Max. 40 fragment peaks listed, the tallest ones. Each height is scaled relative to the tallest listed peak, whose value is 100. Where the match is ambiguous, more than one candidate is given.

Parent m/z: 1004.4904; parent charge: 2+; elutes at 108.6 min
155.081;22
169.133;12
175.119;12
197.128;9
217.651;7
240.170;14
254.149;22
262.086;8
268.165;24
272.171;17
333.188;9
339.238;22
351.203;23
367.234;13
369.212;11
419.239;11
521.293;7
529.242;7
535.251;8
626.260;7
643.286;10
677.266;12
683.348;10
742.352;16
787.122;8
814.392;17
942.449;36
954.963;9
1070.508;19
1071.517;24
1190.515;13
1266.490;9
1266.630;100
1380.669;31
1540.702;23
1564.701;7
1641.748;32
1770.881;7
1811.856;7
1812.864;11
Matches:
* VPGITC[+57.0215]NPVQGAMYTFPR - 99%
Calculated monoisotopic mass: 2006.9706 Da | Intensity explained: 80% | Measured neutral mass: 2006.966 Da
Fragment assignments: internal PG (155.081) | a2 (169.133) | y1 (175.119) | b2 (197.128) | b3 (254.149) | internal TC[+57.0215] (262.086) | internal PGI (268.165) | y2 (272.171) | a4 (339.238) | b4 (367.234) | internal PGIT (369.212) | y3 (419.239) | internal PGITC[+57.0215] (529.242) | internal PGITC[+57.0215]N (643.286) | y5 (683.348) | b7 (742.352) | y6 (814.392) | y8 (942.449) | y17^2+ (954.963) | y9 (1070.508) | y9 isotope (1071.517) | y11 (1266.630) | y12 (1380.669) | y13 (1540.702) | y14 (1641.748) | y16 (1811.856) | y16 isotope (1812.864)

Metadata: The sample originates from Dicentrarchus labrax. Conditions of this sample: material: liver; time: 85 days of feeding. Enzymatic digestion was performed using trypsin. Instrument: Q Exactive.